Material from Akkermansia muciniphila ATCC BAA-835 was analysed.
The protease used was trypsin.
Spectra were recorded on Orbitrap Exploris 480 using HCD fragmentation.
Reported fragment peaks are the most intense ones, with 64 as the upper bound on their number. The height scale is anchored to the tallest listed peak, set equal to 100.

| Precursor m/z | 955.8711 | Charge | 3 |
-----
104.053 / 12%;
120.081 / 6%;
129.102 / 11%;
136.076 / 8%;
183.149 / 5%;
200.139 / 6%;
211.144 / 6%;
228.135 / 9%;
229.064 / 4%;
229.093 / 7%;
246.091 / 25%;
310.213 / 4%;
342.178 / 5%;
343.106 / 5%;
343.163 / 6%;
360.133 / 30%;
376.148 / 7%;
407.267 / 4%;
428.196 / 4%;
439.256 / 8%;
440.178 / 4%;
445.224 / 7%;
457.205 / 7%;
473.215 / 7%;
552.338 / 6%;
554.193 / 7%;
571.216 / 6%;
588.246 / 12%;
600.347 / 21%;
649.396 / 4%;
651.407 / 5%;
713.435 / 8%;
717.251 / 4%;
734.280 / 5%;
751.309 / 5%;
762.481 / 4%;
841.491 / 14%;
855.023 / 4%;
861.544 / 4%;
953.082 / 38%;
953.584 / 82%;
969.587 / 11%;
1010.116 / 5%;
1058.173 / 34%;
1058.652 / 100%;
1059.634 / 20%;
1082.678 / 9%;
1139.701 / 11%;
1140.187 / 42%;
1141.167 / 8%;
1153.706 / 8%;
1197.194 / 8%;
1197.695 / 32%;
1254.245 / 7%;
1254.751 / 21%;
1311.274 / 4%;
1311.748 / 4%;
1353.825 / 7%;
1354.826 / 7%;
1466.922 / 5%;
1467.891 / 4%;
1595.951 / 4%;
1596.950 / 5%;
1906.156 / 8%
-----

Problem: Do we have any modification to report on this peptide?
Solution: Negative.

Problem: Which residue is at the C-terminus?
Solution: R (arginine).

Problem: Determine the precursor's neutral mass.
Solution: It comes to 2864.591 Da, via (m/z − 1.00728) × 3.

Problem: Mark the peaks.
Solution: 104.053 is imm. M, 136.076 is imm. Y, 228.135 is int(GIG), 229.064 is b2-NH3, 246.091 is b2, 310.213 is int(IPV), 342.178 is int(NNL), 343.106 is b3-NH3, 343.163 is int(NLD), 360.133 is b3, 376.148 is int(DYP), 407.267 is int(PIPV), 439.256 is int(PVLE), 445.224 is a4, 457.205 is int(NNLD), 473.215 is b4, 552.338 is int(PVLEL), 571.216 is b5-NH3, 588.246 is b5, 600.347 is y6, 649.396 is int(PIPVLE), 651.407 is int(PVLELV), 713.435 is y7, 734.280 is b6-NH3, 751.309 is b6, 841.491 is y8, 855.023 is y16++, 953.082 is y18++, 953.584 is y18++ 13C, 969.587 is y9, 1082.678 is y10, 1153.706 is y11, 1197.194 is y22++, 1254.751 is y12, 1353.825 is y13, 1354.826 is y13 13C, 1466.922 is y14, 1595.951 is y15, 1596.950 is y15 13C

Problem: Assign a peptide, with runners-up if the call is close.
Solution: MNNLDYPIPVLELVTALKQLPGIGTR
Assignment confidence: 0.99

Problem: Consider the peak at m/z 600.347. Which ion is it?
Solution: m/z 600.347 is y6: the last 6 residues (PGIGTR), charge 1+.